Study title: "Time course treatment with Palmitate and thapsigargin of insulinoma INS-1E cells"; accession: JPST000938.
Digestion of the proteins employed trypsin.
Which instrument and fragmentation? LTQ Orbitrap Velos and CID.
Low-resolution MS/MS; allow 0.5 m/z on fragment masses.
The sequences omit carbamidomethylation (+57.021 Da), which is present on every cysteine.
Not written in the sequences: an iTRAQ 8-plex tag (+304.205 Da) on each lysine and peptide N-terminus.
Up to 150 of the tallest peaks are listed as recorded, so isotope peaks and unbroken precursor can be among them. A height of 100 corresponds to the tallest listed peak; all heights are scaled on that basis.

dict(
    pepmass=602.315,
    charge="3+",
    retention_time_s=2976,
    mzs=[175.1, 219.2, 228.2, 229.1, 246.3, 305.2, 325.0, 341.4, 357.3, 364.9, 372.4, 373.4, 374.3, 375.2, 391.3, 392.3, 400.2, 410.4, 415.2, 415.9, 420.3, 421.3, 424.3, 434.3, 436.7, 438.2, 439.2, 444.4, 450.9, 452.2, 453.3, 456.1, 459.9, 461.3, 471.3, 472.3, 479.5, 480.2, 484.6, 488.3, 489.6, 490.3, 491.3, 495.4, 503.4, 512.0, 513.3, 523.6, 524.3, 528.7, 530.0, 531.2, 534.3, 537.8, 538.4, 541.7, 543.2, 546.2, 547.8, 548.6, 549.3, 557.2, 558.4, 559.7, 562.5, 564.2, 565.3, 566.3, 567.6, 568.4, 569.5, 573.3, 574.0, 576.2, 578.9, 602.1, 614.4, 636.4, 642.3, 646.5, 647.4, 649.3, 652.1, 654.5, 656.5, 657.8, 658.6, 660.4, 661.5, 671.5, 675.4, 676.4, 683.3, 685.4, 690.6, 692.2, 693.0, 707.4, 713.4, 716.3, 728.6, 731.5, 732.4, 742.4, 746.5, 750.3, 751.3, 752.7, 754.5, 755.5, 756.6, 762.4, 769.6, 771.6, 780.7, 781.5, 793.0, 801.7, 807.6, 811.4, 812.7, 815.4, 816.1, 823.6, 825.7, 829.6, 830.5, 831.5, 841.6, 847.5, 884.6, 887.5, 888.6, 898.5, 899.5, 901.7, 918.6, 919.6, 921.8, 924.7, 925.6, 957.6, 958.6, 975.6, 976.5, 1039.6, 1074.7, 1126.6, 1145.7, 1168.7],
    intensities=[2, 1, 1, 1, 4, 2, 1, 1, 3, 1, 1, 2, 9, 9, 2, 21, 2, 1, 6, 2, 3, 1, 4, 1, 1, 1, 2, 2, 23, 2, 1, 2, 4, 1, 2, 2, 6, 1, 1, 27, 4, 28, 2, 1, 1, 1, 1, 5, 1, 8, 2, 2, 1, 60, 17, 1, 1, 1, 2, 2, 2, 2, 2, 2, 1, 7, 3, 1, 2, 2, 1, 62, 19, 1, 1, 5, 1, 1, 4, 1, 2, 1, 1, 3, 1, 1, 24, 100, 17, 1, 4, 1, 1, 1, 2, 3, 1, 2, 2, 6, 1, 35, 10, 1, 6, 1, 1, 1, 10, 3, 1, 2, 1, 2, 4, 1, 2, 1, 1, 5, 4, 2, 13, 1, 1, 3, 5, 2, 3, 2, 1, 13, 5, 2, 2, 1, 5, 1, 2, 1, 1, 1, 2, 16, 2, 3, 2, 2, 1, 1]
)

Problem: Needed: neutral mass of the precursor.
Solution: 1803.923 Da. Working: subtract the proton mass 1.00728 from the m/z, then multiply by 3.

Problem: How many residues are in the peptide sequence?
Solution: Its length is 16 residues.

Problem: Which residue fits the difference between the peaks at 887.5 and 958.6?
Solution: Peak-to-peak difference 71.1; matches alanine (A), residue mass 71.0.

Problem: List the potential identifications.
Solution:
* SPGEATAGVAGLDEAR (very high, 99%)

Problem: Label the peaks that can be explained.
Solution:
* 246.3 = y2
* 375.2 = y3
* 490.3 = y4
* 660.4 = y6
* 731.5 = y7
* 830.5 = y8
* 887.5 = y9
* 958.6 = y10
* 392.3 = b1
* 675.4 = b4
* 746.5 = b5
* 847.5 = b6
* 918.6 = b7
* 975.6 = b8
* 488.3 = b8 2+
* 1074.7 = b9
* 537.8 = b9 2+
* 573.3 = b10 2+
* 658.6 = b12 2+
* 780.7 = b14 2+
* 816.1 = b15 2+
* 357.3 = y3-H2O
* 642.3 = y6-H2O
* 829.6 = b6-H2O
* 528.7 = b9-H2O 2+
* 491.3 = y4 iso1
* 661.5 = y6 iso1
* 676.4 = b4 iso1
* 732.4 = y7 iso1
* 831.5 = y8 iso1
* 888.6 = y9 iso1
* 919.6 = b7 iso1
* 976.5 = b8 iso1

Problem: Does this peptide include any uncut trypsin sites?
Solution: None were missed.

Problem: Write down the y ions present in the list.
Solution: y2, y3, y4, y6, y7, y8, y9 and y10.

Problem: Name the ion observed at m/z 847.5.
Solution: m/z 847.5 represents b6, namely the first 6 residues (SPGEAT), charge 1+.